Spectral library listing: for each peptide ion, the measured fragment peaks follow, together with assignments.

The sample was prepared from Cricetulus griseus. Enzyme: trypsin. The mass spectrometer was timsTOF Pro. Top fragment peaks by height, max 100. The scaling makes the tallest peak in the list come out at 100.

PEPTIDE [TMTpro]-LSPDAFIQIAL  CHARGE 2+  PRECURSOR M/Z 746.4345
(101.073 2)
(120.082 63) = imm(F)
(152.107 4)
(155.083 32)
(157.131 14)
(183.139 7)
(185.094 3)
(185.156 3)
(191.155 3)
(197.129 8)
(198.122 2)
(203.140 6) = y2
(207.104 2)
(213.088 13)
(214.154 8)
(226.155 3)
(231.174 4)
(242.153 3)
(245.134 1)
(253.169 33)
(255.249 35)
(259.266 32)
(261.269 41)
(263.277 48)
(265.284 49)
(271.136 4)
(288.185 2)
(316.227 1) = y3
(333.231 3)
(337.262 2)
(345.213 4)
(349.719 2)
(359.209 4)
(385.240 5)
(388.252 4)
(391.303 11)
(397.153 2)
(400.171 2)
(412.249 3)
(418.295 4) = b1
(439.222 2)
(445.277 2)
(449.218 2)
(459.320 4)
(498.232 2)
(498.772 3)
(504.315 2)
(505.326 14) = b2
(513.353 1)
(516.314 3)
(525.309 1)
(539.311 10)
(547.768 1)
(558.353 2)
(560.244 2)
(640.874 2)
(660.402 2)
(672.340 2)
(674.409 3)
(675.916 2)
(678.382 2)
(689.437 2)
(717.407 42) = b4
(727.855 2)
(730.366 2)
(733.418 3)
(751.394 15)
(760.452 7) = a5
(773.513 4)
(778.411 6)
(783.470 2)
(787.439 5)
(788.444 90) = b5
(804.429 3)
(832.518 1)
(851.529 4)
(870.482 3)
(887.592 1)
(897.475 2)
(898.465 12)
(903.636 2)
(907.520 7) = a6
(908.511 2)
(928.550 3)
(934.510 3)
(935.515 100) = b6
(937.522 2)
(941.874 2)
(949.530 2)
(966.565 2)
(995.509 2)
(1020.565 2)
(1029.573 2)
(1048.597 27) = b7
(1062.638 3)
(1102.665 2)
(1108.590 4)
(1149.664 2)
(1176.647 3) = b8
(1392.598 4)
Conf.: 90%